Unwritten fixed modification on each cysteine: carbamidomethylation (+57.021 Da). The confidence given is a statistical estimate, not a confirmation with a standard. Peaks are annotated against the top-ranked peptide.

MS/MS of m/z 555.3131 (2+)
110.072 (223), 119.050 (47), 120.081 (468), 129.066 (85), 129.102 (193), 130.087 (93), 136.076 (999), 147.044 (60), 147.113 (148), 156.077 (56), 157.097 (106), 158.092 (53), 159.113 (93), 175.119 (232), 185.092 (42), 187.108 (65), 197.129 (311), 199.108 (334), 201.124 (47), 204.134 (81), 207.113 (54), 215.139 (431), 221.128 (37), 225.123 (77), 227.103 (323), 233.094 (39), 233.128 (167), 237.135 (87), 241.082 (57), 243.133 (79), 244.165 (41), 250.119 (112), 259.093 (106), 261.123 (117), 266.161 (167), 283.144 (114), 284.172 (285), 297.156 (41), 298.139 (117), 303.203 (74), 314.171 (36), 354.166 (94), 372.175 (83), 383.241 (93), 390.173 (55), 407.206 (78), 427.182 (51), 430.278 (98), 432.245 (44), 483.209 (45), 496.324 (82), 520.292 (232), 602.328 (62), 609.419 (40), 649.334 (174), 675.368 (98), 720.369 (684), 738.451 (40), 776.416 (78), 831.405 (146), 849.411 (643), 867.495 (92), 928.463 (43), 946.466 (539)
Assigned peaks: {"110.072": "Imm-H", "129.102": "y1-H2O+", "130.087": "y1-NH3+", "147.113": "y1+", "215.139": "a2+", "225.123": "b2-H2O+", "243.133": "b2+", "266.161": "y2-H2O+", "284.172": "y2+", "354.166": "b3-H2O+", "372.175": "b3+", "383.241": "y3+", "483.209": "b4-H2O+", "496.324": "y4+", "738.451": "y6+", "867.495": "y7+"}
Potential peptides:
  EIEELLVHK | 99%
Mods: none | Backbone bonds with an ion: 6 of 8 | Protein: non-specific serine/threonine protein kinase (LOC118281939, A0A2H1WZB5) | Location: 113-121 | Order not fixed by the main ion series: E1-I2, E4-L5

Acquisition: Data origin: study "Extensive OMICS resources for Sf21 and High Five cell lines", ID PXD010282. The study covers Spodoptera frugiperda and Trichoplusia ni. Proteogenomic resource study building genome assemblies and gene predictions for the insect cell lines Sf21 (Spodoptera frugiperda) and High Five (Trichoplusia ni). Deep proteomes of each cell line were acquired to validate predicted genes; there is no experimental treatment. Experimental condition: strain: Sf21; material: cells; extract: tryptic peptides, high pH reversed-phase prefractionated; method: MaxQuant Andromeda peak list, HCD FTMS. Cleaved with trypsin. The software merged each recognised isotope cluster into one peak at charge 1.